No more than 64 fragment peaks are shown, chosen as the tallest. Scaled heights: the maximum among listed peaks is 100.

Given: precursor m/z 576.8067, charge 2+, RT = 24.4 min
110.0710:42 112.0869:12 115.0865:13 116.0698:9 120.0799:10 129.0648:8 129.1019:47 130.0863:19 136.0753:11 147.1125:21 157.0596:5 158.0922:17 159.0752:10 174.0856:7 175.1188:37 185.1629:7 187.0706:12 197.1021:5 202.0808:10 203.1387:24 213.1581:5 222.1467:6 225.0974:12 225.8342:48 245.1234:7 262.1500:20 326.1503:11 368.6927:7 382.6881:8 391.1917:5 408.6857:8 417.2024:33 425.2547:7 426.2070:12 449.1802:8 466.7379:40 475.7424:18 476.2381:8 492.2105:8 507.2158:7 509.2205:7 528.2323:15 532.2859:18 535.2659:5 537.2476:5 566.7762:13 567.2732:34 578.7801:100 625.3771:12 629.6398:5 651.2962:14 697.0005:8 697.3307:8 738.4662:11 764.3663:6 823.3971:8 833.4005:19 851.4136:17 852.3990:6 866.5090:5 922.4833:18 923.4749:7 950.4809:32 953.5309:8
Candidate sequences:
1) RHENNLSVLA	confident
Modified residues: none
Chemical formula: C48H81N17O16
Precursor mass error: -5.1 ppm
Explained intensity: 33%
Bond coverage: 6 of 9
Organism: Homo sapiens
Termini: one end was not made by the enzyme
Order not shown by the fragments: R1-N4
Peak identities:
imm. H: 110.0710
imm. R-NH3: 112.0869
y2: 203.1387
b5 2+: 326.1503
b6 2+: 382.6881
b7-H2O 2+: 417.2024
b7 2+: 426.2070
b8-H2O 2+: 466.7379
b8 2+: 475.7424
b9 2+: 532.2859
b4: 537.2476
b5: 651.2962
b6: 764.3663
b7-H2O: 833.4005
b7: 851.4136
a8: 922.4833
b8: 950.4809

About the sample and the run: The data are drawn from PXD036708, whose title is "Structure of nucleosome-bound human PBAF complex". Taxonomy: Homo sapiens. Sample details: strain: Expi293F; material: purified recombinant PBAF complex bound to acetylated nucleosome; treatment: DSS cross-linking with ADP-BeF3. Proteolysis: trypsin. Instrument: Q Exactive; fragmentation: HCD.